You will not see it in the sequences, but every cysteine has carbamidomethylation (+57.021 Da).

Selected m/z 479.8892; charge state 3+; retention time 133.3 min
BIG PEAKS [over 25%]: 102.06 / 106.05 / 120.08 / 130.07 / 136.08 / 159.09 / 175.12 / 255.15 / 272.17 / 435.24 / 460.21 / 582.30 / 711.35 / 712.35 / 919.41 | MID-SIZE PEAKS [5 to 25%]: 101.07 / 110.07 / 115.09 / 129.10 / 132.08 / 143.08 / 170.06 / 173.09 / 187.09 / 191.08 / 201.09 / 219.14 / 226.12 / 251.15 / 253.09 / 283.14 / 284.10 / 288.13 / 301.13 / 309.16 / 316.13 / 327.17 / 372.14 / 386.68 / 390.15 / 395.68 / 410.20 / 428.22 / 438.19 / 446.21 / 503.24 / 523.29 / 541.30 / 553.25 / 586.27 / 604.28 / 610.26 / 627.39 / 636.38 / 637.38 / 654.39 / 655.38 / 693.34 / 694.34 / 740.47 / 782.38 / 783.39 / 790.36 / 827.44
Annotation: 106.05 = y1 +S | 219.14 = y2 +L | 253.09 = b2 +HD | 390.15 = b3 +H | 503.24 = b4 +L | 604.28 = b5 +T | 790.36 = b6 +W | 395.68 = b6^2+ | 919.41 = b7 +E | 460.21 = b7^2+ | 553.25 = b8^2+ +W | 610.26 = b9^2+ +N | 372.14 = b3-18 | 586.27 = b5-18 | 386.68 = b6-18^2+ | 102.06 = immonium E | 110.07 = immonium H | 159.09 = immonium W
Best candidate: HDHLTWEWNLS 0.99
PTMs: none; Formula: C66H88N18O19; Monoisotopic mass: 1436.6473 Da; Precursor mass error: -1.1 ppm; Backbone bonds with an ion: 9 of 10; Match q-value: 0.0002; Measured neutral mass: 1436.646 Da; Peptide ends: one end was not made by the enzyme; Order taken from the database: H1-D2

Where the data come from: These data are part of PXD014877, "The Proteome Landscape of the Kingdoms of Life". Sample details: organism: Gallus gallus; fraction: high-pH fraction 7. Protease used: trypsin. Acquisition details: instrument Q Exactive, fragmentation HCD.